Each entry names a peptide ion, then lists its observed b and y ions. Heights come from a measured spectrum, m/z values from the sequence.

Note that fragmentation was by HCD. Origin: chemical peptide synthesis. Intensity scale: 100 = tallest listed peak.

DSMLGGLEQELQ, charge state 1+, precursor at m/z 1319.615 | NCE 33
147.076 : 97 y1+, 260.160 : 71 y2+, 334.107 : 60 b3+, 389.203 : 18 y3+, 447.191 : 36 b4+
504.212 : 20 b5+, 517.262 : 36 y4+, 561.234 : 100 b6+, 674.318 : 82 b7+, 803.360 : 56 b8+
931.419 : 18 b9+, 1060.462 : 55 b10+

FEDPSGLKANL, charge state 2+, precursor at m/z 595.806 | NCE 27
132.102 : 5 y1+, 246.145 : 3 y2+, 277.118 : 51 b2+, 317.182 : 2 y3+, 392.145 : 59 b3+
400.237 : 33 y8++, 445.277 : 13 y4+, 457.751 : 21 y9++, 522.272 : 1 y10++, 530.259 : 4 b10++
558.361 : 3 y5+, 576.230 : 1 b5+, 615.382 : 12 y6+, 702.414 : 15 y7+, 746.336 : 8 b7+
799.467 : 100 y8+, 874.430 : 1 b8+, 914.494 : 61 y9+, 945.468 : 5 b9+, 1043.537 : 7 y10+
1059.510 : 4 b10+

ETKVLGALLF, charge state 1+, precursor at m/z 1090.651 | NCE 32
279.170 : 13 y2+, 359.193 : 38 b3+, 458.261 : 100 b4+, 571.345 : 67 b5+, 628.366 : 12 b6+
633.397 : 8 y6+, 699.404 : 55 b7+, 812.488 : 59 b8+, 860.560 : 9 y8+, 925.572 : 43 b9+

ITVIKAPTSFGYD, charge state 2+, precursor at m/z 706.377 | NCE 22
134.045 : 3 y1+, 215.139 : 74 b2+, 297.108 : 62 y2+, 314.207 : 31 b3+, 354.130 : 39 y3+
427.292 : 50 b4+, 501.198 : 26 y4+, 529.816 : 5 b10++, 555.386 : 21 b5+, 558.327 : 69 b11++
588.230 : 14 y5+, 599.311 : 44 y11++, 626.424 : 39 b6+, 639.858 : 51 b12++, 649.835 : 10 y12++
723.476 : 3 b7+, 786.330 : 42 y7+, 824.524 : 14 b8+, 857.368 : 64 y8+, 911.556 : 25 b9+
985.463 : 70 y9+, 1058.625 : 44 b10+, 1098.547 : 69 y10+, 1115.646 : 100 b11+, 1197.615 : 74 y11+
1298.663 : 16 y12+

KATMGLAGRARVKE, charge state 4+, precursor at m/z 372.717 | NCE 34
148.060 : 16 y1+, 200.139 : 7 b2+, 276.155 : 5 y2+, 296.179 : 2 y8+++, 301.187 : 6 b3+
333.873 : 2 y9+++, 408.246 : 8 y7++, 443.764 : 56 y8++, 489.249 : 5 b5+, 500.307 : 18 y9++
528.817 : 100 y10++, 594.338 : 40 y11++, 602.362 : 3 y5+, 606.853 : 3 b12++, 644.861 : 13 y12++